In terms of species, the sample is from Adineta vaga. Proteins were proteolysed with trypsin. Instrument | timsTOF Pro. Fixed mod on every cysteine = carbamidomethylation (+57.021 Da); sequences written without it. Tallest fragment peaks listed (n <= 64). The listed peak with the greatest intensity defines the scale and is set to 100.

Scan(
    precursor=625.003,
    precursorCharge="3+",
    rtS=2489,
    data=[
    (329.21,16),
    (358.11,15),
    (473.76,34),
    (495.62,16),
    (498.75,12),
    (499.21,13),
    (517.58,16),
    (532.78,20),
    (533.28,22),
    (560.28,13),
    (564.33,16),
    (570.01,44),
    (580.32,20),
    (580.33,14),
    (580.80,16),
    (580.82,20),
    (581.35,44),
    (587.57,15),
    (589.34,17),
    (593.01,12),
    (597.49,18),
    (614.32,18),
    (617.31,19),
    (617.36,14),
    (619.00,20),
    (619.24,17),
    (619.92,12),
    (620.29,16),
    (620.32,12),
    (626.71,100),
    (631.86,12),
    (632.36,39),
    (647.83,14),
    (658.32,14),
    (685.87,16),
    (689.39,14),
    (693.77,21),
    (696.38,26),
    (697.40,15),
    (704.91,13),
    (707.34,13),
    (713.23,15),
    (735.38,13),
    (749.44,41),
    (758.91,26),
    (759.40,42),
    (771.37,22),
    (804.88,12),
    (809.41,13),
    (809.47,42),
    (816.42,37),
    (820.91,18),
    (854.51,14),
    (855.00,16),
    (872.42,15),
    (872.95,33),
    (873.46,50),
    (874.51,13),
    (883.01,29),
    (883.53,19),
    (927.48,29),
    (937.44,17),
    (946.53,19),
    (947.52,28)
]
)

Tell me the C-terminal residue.
R (arginine).

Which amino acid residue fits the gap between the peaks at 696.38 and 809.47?
The match is leucine or isoleucine (L/I): gap 113.09, residue mass 113.08.

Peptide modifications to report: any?
No reportable modification.

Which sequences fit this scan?
KLDEEVAAAHLDHLGVR
How sure: 0.99
Alternatives: none

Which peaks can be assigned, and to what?
329.21 a3, 473.76 y8++, 532.78 b10++, 533.28 b10++ iso1, 564.33 y5-NH3, 580.32 y11++, 580.80 b11-NH3++, 580.82 y11++ iso1, 581.35 y5, 619.00 p-H2O+++, 685.87 y13-NH3++, 696.38 y6, 758.91 y14++, 809.47 y7, 816.42 y15++, 872.95 y16++, 927.48 b9, 946.53 y8

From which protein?
Adenosylhomocysteinase (EDS130_LOCUS1936, A0A813P6X2, Adineta ricciae), residues 400 to 416; number of other genes with the same peptide: 8.

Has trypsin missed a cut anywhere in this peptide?
Missed after K1; count 1.